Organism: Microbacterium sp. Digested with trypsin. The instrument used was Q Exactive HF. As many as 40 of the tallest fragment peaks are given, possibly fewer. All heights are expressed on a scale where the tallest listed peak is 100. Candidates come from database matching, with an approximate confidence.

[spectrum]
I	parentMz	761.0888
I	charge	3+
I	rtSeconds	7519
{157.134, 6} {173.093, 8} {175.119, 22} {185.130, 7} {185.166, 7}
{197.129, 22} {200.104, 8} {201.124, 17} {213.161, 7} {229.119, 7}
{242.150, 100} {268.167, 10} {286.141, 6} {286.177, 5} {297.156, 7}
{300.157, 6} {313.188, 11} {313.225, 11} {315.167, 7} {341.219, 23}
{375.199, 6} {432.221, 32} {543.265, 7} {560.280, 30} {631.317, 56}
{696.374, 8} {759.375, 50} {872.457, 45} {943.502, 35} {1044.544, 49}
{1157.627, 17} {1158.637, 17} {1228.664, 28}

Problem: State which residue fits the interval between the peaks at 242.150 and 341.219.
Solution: Between the peaks lies a gap of 99.069, matching valine (V), for which the residue mass is 99.068.

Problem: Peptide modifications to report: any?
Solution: Modifications to report: none.

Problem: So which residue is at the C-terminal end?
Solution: Arginine (R)

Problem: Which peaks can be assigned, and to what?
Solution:
  175.119 y1
  375.199 y3
  432.221 y4
  560.280 y5
  631.317 y6
  759.375 y7
  872.457 y8
  943.502 y9
  1044.544 y10
  1157.627 y11
  1228.664 y12
  242.150 b3
  341.219 b4
  313.225 a4
  157.134 int(AL-CO)
  173.093 int(TA)
  185.130 int(AL)
  185.166 int(LV-CO)
  200.104 int(QA)
  201.124 int(TV)
  213.161 int(LV)
  229.119 int(DI)
  268.167 int(AIT-H2O)
  286.141 int(VAD)
  286.177 int(AIT)
  297.156 int(VNT-H2O)
  300.157 int(ADI)
  313.188 int(AIQ)
  315.167 int(VNT)
  1158.637 y11 13C

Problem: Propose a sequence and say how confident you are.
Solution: GALVADIVNTVAITAIQAQGAER (confidence 99%)

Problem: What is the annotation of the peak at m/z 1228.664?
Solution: At m/z 1228.664 the ion is y12, which denotes the last 12 residues (AITAIQAQGAER), charge 1+.

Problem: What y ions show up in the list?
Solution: y1, y3, y4, y5, y6, y7, y8, y9, y10, y11 and y12.

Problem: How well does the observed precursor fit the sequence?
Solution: With a calculated m/z of 761.0885, the error comes to +0.4 ppm.

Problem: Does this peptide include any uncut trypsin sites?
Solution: No site was missed.